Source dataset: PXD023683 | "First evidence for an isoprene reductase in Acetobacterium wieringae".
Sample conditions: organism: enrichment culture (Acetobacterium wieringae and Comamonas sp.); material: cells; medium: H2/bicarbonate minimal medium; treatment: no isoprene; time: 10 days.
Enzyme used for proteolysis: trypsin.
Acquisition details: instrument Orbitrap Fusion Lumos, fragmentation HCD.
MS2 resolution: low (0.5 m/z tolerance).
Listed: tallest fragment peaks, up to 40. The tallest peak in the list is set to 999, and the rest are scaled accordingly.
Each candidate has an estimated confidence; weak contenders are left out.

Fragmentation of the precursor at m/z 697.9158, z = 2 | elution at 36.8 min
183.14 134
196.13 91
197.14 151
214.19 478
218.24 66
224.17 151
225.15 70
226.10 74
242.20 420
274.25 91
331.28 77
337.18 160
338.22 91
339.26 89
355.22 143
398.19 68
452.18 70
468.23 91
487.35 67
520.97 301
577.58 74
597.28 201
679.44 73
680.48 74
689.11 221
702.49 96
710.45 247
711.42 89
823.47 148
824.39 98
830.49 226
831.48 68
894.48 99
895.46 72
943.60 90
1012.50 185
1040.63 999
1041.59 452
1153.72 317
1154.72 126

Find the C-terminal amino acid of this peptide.
K (lysine).

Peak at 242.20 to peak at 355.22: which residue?
A residue mass of 113.08, that of leucine or isoleucine (L/I), matches the observed gap of 113.02.

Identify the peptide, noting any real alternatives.
#1 QIIPIQEEILAK	0.99

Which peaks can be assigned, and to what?
* 1040.63 = y9+
* 214.19 = a2+
* 1041.59 = y9+ isotope
* 242.20 = b2+
* 1153.72 = y10+
* 520.97 = y9++
* 830.49 = y7+
* 689.11 = prec-H2O++
* 337.18 = b3-H2O+
* 224.17 = b2-H2O+
* 355.22 = b3+
* 1154.72 = y10+ isotope
* 702.49 = y6+
* 943.60 = y8+
* 331.28 = y3+
* 577.58 = y10++
* 452.18 = b4+
* 831.48 = y7+ isotope
* 218.24 = y2+

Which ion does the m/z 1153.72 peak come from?
What appears at m/z 1153.72 is y10+, namely the last 10 residues (IPIQEEILAK), charge 1+.

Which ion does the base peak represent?
m/z 1040.63 is identified as y9+, representing the last 9 residues (PIQEEILAK), charge 1+.

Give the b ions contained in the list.
b2, b3 and b4.